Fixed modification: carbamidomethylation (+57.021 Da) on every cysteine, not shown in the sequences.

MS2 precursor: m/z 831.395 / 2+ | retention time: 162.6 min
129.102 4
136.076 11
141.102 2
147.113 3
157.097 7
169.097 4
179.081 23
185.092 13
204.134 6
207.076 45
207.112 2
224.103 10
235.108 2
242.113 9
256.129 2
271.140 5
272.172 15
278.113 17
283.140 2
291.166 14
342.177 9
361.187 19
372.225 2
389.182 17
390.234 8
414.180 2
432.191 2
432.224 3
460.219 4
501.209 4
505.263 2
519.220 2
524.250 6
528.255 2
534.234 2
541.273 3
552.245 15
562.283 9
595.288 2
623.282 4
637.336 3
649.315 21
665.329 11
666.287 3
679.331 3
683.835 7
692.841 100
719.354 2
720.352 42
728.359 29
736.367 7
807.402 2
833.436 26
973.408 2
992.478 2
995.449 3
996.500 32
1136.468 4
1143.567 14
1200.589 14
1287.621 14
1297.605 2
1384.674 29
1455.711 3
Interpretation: (+43.01)-YAPSGFYIASGDVSGK (0.99)
Explained intensity: 84%
Bond coverage: 15 of 15
Protein: WD repeat-containing protein 1 (WDR1, O75083)
Taxon: Homo sapiens
Precursor neutral mass: 1660.775 Da
Assigned peaks:
129.102  y1-H2O
136.076  imm. Y
141.102  AP-CO internal
147.113  y1
157.097  PS-CO internal
169.097  AP internal
179.081  a1
185.092  PS internal
204.134  y2
207.076  b1
224.103  PSG-H2O internal
242.113  PSG internal
256.129  APS internal
278.113  b2
291.166  y3
372.225  y4-H2O
389.182  PSGF internal
390.234  y4
501.209  b5-H2O
505.263  y5
519.220  b5
552.245  PSGFY internal
562.283  y6
649.315  y7
665.329  PSGFYI internal
666.287  b6
683.835  y14-H2O^2
692.841  y14^2
719.354  y15-H2O^2
720.352  y8
728.359  y15^2
833.436  y9
996.500  y10
1143.567  y11
1200.589  y12
1287.621  y13
1384.674  y14
1455.711  y15

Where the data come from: The sample analysed here came from Homo sapiens. For digestion, trypsin was used. How were the ions fragmented? By HCD.